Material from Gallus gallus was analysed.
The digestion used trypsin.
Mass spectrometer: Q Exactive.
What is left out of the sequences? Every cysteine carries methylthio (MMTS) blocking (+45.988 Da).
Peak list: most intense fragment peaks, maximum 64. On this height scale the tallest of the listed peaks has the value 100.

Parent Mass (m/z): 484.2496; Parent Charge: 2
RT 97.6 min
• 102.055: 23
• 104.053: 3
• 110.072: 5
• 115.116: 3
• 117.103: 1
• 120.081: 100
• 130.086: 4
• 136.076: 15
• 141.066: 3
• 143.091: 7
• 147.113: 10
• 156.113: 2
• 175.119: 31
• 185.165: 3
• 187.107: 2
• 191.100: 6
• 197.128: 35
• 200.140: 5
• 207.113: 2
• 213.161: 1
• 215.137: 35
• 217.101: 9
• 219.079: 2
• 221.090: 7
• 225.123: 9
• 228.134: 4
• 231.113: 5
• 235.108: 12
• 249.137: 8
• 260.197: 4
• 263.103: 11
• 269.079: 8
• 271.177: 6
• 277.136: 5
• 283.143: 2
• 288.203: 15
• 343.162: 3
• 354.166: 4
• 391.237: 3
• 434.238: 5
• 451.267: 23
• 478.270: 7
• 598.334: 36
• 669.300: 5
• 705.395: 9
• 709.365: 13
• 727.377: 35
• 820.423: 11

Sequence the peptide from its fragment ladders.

The uncharged mass of the precursor at m/z 484.2496 (2+) is 966.485 Da.

y ladder (C-terminus first), start = water + proton (19.018):
y1 147.113: +128.095 = K
y2 260.197: +113.084 = L/I
y3 391.237: +131.040 = M
y4 478.270: +87.033 = S
y6 705.395: +227.125 = maybe A + R, or L/I + N, or Q + V; order not shown
y7 820.423: +115.028 = D
Whole peptide (MH+) minus the last y ion: 147.07 = F

The steps fix FD{227.125}SMLK, where a mass stands for residues that they leave open. L = Leu or Ile.

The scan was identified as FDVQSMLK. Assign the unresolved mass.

The gap of 227.125 is VQ, calculated 227.127.
Whole peptide: calculated 966.484 Da, measured 966.485.

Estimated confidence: almost certain, 99%
Matched peaks:
104.053 → immonium M
120.081 → immonium F
130.086 → y1-NH3
147.113 → y1
235.108 → a2
260.197 → y2
263.103 → b2
343.162 → DVQ internal
391.237 → y3
478.270 → y4
705.395 → y6
820.423 → y7